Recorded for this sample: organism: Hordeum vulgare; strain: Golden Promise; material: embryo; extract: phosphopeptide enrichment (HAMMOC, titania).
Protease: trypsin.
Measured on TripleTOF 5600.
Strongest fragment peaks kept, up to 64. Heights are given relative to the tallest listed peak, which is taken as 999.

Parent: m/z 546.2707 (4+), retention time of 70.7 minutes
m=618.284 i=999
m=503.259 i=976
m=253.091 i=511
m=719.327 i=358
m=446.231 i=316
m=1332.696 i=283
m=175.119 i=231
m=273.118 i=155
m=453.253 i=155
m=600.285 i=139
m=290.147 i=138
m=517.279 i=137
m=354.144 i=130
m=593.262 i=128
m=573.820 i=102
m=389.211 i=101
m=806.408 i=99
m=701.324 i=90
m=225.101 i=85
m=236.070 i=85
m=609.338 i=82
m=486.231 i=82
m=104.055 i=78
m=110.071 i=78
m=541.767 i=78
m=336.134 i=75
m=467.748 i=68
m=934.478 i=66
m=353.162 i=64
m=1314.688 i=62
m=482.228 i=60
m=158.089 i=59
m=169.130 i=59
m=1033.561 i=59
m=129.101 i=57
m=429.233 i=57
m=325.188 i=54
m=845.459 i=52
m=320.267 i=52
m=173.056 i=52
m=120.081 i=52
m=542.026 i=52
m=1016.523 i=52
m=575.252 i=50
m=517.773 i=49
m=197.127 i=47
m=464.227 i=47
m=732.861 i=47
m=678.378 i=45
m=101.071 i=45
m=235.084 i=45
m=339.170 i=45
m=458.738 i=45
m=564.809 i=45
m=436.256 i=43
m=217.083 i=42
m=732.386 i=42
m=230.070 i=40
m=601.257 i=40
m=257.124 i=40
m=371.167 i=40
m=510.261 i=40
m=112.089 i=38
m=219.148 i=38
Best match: DHTKPVQQVLADMTNGGVDR via the M+1 peak
Certainty: probable, 90%
Mods: none
Formula: C90H149N29O32S
Intensity explained: 62%
Observed mass: 2181.054 Da (M+1 peak)
Fragment matches:
  101.07 immonium Q
  104.06 immonium M
  110.07 immonium H
  112.09 immonium R-NH3
  175.12 y1
  225.10 a2
  235.08 b2-H2O
  253.09 b2
  257.12 internal QQ
  273.12 y2-NH3
  290.15 y2
  325.19 internal PVQ
  336.13 b3-H2O
  354.14 b3
  389.21 y3
  446.23 y4
  458.74 b8-H2O^2+
  464.23 b4-H2O
  467.75 b8^2+
  482.23 b4
  486.23 y5-NH3
  503.26 y5
  517.28 b9^2+
  541.77 precursor-NH3^4+
  564.81 b10-H2O^2+
  573.82 b10^2+
  600.29 y6-NH3
  609.34 b11^2+
  701.32 y7-NH3
  806.41 b7
  934.48 b8
  1016.52 b9-NH3
  1033.56 b9
  1314.69 b12-H2O
  1332.70 b12